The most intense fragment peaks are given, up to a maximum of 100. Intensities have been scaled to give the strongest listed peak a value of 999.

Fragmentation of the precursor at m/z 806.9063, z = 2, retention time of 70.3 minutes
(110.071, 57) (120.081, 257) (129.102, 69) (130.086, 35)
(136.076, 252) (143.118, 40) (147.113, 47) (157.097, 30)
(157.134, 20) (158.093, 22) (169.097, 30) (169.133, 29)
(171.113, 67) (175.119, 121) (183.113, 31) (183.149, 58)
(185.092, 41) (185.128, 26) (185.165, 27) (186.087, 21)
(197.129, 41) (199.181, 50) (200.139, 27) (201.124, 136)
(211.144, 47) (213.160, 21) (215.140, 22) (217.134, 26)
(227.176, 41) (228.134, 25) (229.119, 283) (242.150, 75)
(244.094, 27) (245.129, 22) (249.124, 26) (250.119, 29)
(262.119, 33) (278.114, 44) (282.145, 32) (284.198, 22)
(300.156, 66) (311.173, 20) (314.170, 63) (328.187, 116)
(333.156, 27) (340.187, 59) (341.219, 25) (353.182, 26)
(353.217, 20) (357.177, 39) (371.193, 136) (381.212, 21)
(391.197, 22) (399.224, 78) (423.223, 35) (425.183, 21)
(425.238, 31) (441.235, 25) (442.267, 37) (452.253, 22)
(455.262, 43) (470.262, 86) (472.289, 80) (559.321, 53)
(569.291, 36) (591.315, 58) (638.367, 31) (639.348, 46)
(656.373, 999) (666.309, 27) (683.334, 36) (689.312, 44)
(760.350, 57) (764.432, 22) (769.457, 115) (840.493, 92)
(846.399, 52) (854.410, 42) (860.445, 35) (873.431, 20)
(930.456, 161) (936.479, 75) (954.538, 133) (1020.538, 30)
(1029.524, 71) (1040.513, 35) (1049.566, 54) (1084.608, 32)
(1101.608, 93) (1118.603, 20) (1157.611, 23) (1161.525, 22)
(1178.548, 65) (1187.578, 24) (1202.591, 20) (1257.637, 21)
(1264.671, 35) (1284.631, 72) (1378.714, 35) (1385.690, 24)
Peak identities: {"147.113": "y1 +K", "854.410": "y8", "1040.513": "y10 +SV", "1187.578": "y11 +F", "1284.631": "y12 +P", "201.124": "b2 +LS", "129.102": "y1-H2O", "130.086": "y1-NH3", "183.113": "b2-H2O", "311.173": "b3-H2O", "120.081": "immonium F"}
Candidates, best first:
  LSQPFSVAEAFTGMK, fairly confident
Modifications: none; Calculated monoisotopic mass: 1611.7967 Da; Precursor mass error: +0.8 ppm; Backbone bonds with an ion: 6 of 14; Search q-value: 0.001

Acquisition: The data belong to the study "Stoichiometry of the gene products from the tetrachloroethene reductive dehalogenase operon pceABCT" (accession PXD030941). Species of origin: Dehalobacter restrictus. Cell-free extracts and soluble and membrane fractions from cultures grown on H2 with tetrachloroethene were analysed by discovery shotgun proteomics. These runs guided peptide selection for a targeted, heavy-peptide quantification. The proteins had been digested by trypsin. Instrument: Orbitrap Exploris 480, HCD.